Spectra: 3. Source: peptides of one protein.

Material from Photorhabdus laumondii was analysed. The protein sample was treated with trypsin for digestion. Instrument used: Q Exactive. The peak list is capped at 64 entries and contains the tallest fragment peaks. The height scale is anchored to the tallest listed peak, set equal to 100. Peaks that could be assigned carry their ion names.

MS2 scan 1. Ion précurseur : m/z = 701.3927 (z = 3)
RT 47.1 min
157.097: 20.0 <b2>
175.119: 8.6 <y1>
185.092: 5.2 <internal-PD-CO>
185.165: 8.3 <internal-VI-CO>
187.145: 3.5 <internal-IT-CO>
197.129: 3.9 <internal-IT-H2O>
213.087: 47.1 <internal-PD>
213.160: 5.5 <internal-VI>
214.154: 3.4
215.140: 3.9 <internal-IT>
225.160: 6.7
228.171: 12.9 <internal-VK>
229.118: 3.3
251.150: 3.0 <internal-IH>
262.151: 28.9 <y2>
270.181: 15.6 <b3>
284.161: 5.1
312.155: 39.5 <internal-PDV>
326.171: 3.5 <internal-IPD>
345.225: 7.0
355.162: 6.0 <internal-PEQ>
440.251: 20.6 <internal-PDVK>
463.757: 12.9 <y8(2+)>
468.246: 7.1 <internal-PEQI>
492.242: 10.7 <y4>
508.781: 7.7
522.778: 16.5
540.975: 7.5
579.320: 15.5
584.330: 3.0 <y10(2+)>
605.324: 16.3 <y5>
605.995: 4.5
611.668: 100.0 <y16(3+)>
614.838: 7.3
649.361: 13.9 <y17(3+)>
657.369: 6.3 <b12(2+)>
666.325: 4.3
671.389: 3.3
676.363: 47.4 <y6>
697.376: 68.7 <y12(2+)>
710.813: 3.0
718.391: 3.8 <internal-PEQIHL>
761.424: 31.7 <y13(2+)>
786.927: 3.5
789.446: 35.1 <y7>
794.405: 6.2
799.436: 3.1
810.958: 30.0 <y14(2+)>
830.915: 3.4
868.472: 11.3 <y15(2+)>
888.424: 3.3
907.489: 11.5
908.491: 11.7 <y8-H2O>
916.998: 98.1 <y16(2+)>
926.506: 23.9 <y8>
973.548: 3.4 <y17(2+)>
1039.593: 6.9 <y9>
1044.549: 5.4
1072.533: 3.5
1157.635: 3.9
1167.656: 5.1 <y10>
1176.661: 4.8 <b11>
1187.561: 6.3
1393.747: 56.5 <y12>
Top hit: GVIPDVKPEQIHLAITESR
Posterior probability: 99%

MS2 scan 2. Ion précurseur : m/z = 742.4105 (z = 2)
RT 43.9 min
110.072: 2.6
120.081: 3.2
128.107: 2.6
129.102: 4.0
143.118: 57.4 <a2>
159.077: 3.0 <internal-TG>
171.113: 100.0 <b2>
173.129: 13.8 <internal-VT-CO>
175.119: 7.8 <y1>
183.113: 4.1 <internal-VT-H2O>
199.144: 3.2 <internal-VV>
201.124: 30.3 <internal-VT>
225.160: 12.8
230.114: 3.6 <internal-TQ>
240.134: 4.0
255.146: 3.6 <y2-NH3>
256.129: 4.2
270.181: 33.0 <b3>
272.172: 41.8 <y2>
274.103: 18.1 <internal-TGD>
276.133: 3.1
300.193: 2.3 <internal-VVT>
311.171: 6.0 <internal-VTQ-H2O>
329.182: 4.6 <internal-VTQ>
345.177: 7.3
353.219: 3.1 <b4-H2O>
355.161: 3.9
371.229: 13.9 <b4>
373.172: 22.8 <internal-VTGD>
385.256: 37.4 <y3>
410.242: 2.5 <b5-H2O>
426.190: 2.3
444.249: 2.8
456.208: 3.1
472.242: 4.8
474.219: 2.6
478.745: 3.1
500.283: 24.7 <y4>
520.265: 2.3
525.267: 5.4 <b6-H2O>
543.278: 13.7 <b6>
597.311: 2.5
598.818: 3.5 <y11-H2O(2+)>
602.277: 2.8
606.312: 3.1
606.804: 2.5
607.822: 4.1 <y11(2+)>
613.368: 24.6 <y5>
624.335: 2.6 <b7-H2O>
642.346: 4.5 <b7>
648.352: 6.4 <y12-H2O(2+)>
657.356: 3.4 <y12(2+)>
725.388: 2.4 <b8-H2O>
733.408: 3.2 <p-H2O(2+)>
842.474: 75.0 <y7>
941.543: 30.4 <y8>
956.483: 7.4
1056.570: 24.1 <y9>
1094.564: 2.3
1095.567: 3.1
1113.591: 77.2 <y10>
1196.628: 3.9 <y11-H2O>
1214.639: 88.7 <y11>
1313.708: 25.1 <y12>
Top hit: AVVTGDVTQIDLPR
Posterior probability: 99%

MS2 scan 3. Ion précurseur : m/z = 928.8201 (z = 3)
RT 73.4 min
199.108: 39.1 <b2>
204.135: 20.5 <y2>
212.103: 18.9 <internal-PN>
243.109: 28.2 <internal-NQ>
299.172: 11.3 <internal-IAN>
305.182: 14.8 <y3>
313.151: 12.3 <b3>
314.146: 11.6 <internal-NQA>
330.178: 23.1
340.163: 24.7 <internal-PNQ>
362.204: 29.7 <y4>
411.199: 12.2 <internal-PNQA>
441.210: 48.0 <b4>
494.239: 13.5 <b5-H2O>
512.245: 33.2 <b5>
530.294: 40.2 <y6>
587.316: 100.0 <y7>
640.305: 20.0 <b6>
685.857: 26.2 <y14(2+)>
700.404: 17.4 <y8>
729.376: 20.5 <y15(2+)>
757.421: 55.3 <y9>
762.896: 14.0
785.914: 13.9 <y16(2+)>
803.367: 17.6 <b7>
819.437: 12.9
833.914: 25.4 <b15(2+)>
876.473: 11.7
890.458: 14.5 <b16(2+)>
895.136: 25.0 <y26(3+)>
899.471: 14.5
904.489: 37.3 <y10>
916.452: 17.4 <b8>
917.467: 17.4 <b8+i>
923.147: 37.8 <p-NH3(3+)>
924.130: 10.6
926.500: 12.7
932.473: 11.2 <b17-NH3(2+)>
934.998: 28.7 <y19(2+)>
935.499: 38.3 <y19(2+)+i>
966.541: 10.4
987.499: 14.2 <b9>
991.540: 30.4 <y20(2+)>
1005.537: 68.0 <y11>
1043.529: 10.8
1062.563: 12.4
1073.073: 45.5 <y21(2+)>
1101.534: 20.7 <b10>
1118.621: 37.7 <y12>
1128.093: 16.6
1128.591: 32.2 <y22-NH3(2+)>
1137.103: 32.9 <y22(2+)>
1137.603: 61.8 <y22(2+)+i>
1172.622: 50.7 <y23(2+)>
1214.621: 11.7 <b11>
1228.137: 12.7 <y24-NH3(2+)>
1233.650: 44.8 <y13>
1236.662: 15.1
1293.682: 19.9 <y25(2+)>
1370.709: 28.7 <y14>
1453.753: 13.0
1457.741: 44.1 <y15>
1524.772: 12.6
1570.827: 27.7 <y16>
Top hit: TPNQAQYIANILSHDITFGIGPAGTGK
Posterior probability: 99%

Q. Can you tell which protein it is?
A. PhoH-like protein (GPY51_11890, A0A6L9JSQ1).

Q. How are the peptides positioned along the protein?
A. GVIPDVKPEQIHLAITESR (81-99), TPNQAQYIANILSHDITFGIGPAGTGK (128-154), AVVTGDVTQIDLPR (271-284).

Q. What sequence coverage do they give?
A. Of 349 residues, they cover 60 (17%).